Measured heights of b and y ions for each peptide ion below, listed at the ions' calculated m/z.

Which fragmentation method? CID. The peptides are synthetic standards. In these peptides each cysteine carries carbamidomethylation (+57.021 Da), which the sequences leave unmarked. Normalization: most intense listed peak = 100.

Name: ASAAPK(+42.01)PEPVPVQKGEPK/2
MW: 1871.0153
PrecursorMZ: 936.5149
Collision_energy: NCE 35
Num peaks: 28
301.151 1 b4
430.230 3 y4
539.816 3 y10^2
558.325 3 y5
568.309 9 b6
652.864 3 y12^2
665.362 3 b7
686.383 2 y6
737.917 5 y13^2
785.452 1 y7
786.443 97 y14^2
794.404 4 b8
814.936 3 b16^2
821.962 20 y15^2
857.480 5 y16^2
882.504 29 y8
900.996 3 y17^2
990.525 10 b10
1078.625 22 y10
1186.647 3 b12
1207.668 2 y11
1304.721 100 y12
1314.705 2 b13
1442.800 3 b14
1474.826 2 y13
1499.822 1 b15
1571.879 14 y14
1628.864 20 b16

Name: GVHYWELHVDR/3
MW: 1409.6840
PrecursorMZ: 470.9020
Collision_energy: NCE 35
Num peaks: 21
175.119 15 y1
263.640 46 y4^2
290.146 12 y2
294.156 27 b3
320.182 100 y5^2
389.214 69 y3
443.216 8 b7^2
457.219 12 b4
477.743 15 y7^2
511.746 31 b8^2
526.273 38 y4
559.275 85 y8^2
561.280 8 b9^2
618.793 19 b10^2
627.804 85 y9^2
639.357 15 y5
643.299 4 b5
768.400 12 y6
772.341 42 b6
885.425 15 b7
954.479 4 y7

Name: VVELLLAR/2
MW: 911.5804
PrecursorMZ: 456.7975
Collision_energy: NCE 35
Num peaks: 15
175.119 5 y1
199.144 35 b2
246.156 21 y2
328.187 12 b3
357.729 3 y6^2
359.240 34 y3
407.263 3 y7^2
441.271 17 b4
472.324 26 y4
554.355 24 b5
585.408 22 y5
667.439 15 b6
714.451 100 y6
738.476 4 b7
813.519 3 y7

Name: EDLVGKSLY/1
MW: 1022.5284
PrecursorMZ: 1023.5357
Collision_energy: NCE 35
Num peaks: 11
358.161 6 b3
457.229 10 b4
510.292 6 y4
514.251 6 b5
567.314 24 y5
642.346 13 b6
666.382 9 y6
729.378 24 b7
779.466 27 y7
842.462 100 b8
894.493 7 y8